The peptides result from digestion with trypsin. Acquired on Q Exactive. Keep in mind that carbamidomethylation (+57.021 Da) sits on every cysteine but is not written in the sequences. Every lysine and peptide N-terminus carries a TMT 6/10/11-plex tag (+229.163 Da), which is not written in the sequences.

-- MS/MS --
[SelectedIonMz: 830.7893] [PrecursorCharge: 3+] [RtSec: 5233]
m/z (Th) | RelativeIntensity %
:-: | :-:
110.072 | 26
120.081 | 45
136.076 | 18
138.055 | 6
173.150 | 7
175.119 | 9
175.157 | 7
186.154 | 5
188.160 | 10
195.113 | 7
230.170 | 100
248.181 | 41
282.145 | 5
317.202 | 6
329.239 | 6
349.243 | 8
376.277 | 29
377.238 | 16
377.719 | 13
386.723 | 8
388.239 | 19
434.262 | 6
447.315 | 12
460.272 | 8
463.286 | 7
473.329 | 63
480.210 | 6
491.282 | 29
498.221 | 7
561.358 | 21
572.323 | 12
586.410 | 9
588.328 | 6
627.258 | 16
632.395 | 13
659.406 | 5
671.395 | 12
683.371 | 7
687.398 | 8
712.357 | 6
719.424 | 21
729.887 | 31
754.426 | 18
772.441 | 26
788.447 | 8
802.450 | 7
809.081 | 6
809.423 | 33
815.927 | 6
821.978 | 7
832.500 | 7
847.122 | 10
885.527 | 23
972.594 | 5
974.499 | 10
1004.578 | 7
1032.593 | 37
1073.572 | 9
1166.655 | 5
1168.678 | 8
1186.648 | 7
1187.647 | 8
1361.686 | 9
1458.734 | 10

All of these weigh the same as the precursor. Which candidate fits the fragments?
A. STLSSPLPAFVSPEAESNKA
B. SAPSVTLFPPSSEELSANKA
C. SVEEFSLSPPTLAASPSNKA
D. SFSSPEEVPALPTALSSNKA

Option B: SAPSVTLFPPSSEELSANKA. The b and y ions that match come to 4 for A, 13 for B, 3 for C and 4 for D.

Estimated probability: 99%
Peak identities:
120.08 imm. F
230.17 tag ion
282.15 PPS internal
317.20 b1
388.24 b2
447.32 y2
498.22 PPSSE internal
561.36 y3
572.32 b4
632.40 y4
671.40 b5
719.42 y5
729.89 y12^2+
754.43 b6-H2O
772.44 b6
832.50 y6
885.53 b7
1032.59 b8
1073.57 y8-NH3